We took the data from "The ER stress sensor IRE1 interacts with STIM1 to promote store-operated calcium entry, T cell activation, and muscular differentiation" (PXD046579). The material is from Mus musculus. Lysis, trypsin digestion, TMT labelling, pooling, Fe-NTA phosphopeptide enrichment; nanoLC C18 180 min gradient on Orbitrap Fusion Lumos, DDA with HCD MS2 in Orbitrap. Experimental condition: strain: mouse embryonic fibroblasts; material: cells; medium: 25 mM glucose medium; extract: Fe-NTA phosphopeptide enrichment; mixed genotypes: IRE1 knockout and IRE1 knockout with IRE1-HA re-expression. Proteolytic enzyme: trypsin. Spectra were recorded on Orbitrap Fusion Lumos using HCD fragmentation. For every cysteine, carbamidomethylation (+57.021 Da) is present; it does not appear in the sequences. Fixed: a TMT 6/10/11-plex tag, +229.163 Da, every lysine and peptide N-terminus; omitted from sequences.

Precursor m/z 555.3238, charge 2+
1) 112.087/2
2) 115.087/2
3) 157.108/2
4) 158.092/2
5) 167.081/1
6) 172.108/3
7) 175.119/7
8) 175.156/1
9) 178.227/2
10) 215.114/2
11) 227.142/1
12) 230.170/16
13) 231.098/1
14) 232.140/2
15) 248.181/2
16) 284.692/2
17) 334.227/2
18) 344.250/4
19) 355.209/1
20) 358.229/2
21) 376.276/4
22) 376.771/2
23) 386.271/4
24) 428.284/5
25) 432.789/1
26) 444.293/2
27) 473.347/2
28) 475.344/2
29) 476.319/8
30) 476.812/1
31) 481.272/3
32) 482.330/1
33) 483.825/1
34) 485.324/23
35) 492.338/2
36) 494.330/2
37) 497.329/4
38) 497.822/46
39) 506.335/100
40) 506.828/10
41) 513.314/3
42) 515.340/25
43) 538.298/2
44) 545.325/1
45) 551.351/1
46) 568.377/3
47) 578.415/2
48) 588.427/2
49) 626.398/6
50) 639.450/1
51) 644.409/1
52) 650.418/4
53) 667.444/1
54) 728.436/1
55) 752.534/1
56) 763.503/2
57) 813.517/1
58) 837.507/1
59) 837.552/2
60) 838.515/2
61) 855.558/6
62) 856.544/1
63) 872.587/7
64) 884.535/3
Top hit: RLS(ph)VLGR
Confidence: probable
Also possible: n/a
Mods: phosphorylation on S3 | Elemental formula: C42[13C]4H86N14[15N]O14P | Monoisotopic mass: 1108.6321 Da | Precursor mass error: +0.9 ppm | Intensity explained: 43% | Bond coverage: 4 of 6 | Observed mass: 1108.633 Da | Order taken from the database: L2-S3, V4-L5
Fragment assignments: 112.087 -> immonium R-17, 157.108 -> y1-18, 158.092 -> y1-17, 175.119 -> y1, 215.114 -> y2-17, 230.170 -> cleaved tag, 232.140 -> y2, 334.227 -> b4-98^2+, 386.271 -> b1, 444.293 -> y4, 482.330 -> b2-17, 506.335 -> prec-98^2+, 513.314 -> y5-98, 568.377 -> b3-98, 626.398 -> y6-98, 667.444 -> b4-98, 837.552 -> b6-98